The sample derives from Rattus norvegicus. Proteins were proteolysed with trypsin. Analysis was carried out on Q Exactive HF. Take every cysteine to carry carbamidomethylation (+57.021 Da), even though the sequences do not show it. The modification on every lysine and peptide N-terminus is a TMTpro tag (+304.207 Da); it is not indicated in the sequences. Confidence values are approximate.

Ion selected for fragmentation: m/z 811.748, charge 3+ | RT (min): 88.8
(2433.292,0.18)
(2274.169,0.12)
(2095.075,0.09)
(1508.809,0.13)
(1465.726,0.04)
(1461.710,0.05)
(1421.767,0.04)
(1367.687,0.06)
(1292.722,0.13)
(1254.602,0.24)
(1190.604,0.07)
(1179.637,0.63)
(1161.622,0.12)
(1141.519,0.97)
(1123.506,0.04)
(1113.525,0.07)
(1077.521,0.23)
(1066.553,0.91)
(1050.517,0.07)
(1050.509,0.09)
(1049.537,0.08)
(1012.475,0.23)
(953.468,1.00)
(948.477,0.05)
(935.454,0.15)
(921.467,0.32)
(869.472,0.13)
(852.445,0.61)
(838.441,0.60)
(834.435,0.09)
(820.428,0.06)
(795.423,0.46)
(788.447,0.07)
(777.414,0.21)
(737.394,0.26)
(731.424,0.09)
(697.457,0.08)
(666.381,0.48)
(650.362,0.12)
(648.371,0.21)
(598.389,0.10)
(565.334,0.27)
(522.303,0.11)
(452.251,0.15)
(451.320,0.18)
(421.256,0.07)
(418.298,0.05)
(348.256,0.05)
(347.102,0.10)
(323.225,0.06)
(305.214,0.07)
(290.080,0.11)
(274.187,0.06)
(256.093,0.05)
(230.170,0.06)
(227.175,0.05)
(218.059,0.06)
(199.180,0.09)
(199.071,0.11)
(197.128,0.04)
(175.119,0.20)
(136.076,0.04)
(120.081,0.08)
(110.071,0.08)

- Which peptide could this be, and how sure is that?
  M(ox)ITEGCEILLDTSQTFVR
How sure: 99%

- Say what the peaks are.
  [(120.081, "F immonium"), (175.119, "y1"), (199.180, "IL-CO internal"), (218.059, "GC internal"), (227.175, "IL internal"), (274.187, "y2"), (290.080, "CE internal"), (305.214, "cleaved tag"), (347.102, "EGC internal"), (421.256, "y3"), (452.251, "b1"), (522.303, "y4"), (565.334, "b2"), (648.371, "b3-H2O"), (650.362, "y5"), (666.381, "b3"), (731.424, "b4-CH4SO"), (737.394, "y6"), (777.414, "b4-H2O"), (788.447, "b5-CH4SO"), (795.423, "b4"), (820.428, "y7-H2O"), (834.435, "b5-H2O"), (838.441, "y7"), (852.445, "b5"), (935.454, "y8-H2O"), (948.477, "b6-CH4SO"), (953.468, "y8"), (1012.475, "b6"), (1066.553, "y9"), (1077.521, "b7-CH4SO"), (1113.525, "a7"), (1123.506, "b7-H2O"), (1141.519, "b7"), (1161.622, "y10-H2O"), (1179.637, "y10"), (1190.604, "b8-CH4SO"), (1254.602, "b8"), (1292.722, "y11"), (1367.687, "b9"), (1421.767, "y12")]